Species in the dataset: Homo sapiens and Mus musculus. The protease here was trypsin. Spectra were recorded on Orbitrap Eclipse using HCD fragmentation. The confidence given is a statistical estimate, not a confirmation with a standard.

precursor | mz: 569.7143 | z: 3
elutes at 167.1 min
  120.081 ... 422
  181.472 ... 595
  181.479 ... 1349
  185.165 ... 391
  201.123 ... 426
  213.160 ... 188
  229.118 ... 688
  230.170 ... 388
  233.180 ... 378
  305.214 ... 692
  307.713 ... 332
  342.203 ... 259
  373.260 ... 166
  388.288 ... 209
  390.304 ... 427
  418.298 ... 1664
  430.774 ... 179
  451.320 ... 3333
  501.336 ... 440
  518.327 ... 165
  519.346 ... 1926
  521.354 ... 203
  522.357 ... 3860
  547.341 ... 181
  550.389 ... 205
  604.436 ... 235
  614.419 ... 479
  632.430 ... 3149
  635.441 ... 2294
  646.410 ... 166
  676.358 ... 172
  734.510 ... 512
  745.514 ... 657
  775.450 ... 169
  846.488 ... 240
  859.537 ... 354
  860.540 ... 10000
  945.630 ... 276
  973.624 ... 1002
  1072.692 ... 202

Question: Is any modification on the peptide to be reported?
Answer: Yes, record a TMTpro tag on the N-terminus and a TMTpro tag on K10.

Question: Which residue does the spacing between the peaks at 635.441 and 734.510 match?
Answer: A difference of 99.069 is observed; it matches valine (V), residue mass 99.068.

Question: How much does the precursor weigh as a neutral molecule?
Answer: 1706.121 Da, which is the difference m/z − 1.00728 multiplied by 3.

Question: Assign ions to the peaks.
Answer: 451.320 is y1, 522.357 is y2, 635.441 is y3, 734.510 is y4, 418.298 is b1, 519.346 is b2, 632.430 is b3, 745.514 is b4, 860.540 is b5, 973.624 is b6, 1072.692 is b7, 501.336 is b2-H2O, 614.419 is b3-H2O, 390.304 is a1, 604.436 is a3, 945.630 is a6, 185.165 is internal IV-CO, 201.123 is internal LD-CO, 213.160 is internal IV, 229.118 is internal LD, 342.203 is internal LLD, 305.214 is cleaved tag

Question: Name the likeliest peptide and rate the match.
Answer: [TMTpro]-ITLLDIVIAK[TMTpro] (99%)

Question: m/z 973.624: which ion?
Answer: The peak at m/z 973.624 is the ion b6, which here means the first 6 residues (ITLLDI), charge 1+.

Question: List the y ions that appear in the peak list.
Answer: y1, y2, y3 and y4.

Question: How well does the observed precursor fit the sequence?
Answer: Theory gives m/z 569.7140; the error is then +0.5 ppm.

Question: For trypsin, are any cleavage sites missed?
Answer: Count: 0.